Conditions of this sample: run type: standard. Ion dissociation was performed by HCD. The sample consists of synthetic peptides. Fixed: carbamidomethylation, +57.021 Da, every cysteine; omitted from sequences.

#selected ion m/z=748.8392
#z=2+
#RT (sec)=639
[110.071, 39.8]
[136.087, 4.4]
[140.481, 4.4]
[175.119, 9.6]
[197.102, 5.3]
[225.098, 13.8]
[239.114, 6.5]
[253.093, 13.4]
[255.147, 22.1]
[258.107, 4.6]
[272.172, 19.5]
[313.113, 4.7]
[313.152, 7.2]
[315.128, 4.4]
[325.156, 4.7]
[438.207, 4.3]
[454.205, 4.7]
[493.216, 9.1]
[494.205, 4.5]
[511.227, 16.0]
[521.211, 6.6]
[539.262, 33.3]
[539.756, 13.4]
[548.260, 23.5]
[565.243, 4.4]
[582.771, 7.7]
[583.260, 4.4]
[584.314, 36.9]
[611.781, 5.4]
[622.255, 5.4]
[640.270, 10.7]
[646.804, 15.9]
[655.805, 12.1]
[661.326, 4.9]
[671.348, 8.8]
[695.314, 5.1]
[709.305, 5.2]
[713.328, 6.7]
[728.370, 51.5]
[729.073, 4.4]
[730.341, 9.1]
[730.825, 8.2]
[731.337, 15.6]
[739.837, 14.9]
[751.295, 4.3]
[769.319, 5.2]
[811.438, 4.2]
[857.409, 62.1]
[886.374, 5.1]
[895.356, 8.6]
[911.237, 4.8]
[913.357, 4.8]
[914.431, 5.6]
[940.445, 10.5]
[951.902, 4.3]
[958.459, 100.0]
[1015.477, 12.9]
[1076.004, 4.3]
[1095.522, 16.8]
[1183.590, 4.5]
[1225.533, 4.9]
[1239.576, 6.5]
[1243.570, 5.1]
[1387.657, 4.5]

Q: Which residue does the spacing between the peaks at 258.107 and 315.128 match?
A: A residue mass of 57.021, that of glycine (G), matches the observed gap of 57.021.

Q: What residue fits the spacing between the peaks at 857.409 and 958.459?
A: Spacing 101.050 -> threonine (T), residue mass 101.048.

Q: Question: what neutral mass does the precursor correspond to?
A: The calculation (m/z − 1.00728) × 2 returns 1495.664 Da.

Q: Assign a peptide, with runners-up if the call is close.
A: ADAGSHTEGSPSQPR, very strong, 99%

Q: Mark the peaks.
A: H immonium (110.07), y1 (175.12), int. SH-CO (197.10), int. SH (225.10), int. HT (239.11), y2-NH3 (255.15), b3 (258.11), y2 (272.17), int. PSQ (313.15), b4 (315.13), b6-H2O (521.21), y10-H2O^2+ (539.26), y10-NH3^2+ (539.76), y10^2+ (548.26), y11-H2O^2+ (582.77), y11-NH3^2+ (583.26), y5 (584.31), y12-NH3^2+ (611.78), b7-H2O (622.26), b7 (640.27), y13-H2O^2+ (646.80), y13^2+ (655.81), y6 (671.35), y14^2+ (713.33), y7 (728.37), prec-H2O^2+ (739.84), b8-H2O (751.30), b8 (769.32), y8 (857.41), b10-H2O (895.36), b10 (913.36), y9-H2O (940.45), y9 (958.46), y10 (1095.52), y12 (1239.58)

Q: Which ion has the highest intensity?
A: The ion y9 gives the peak at m/z 958.459; it corresponds to the last 9 residues (TEGSPSQPR), charge 1+.

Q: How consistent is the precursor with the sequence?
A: Error -0.9 ppm vs. calculated m/z 748.8399.

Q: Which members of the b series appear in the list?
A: b3, b4, b7, b8 and b10.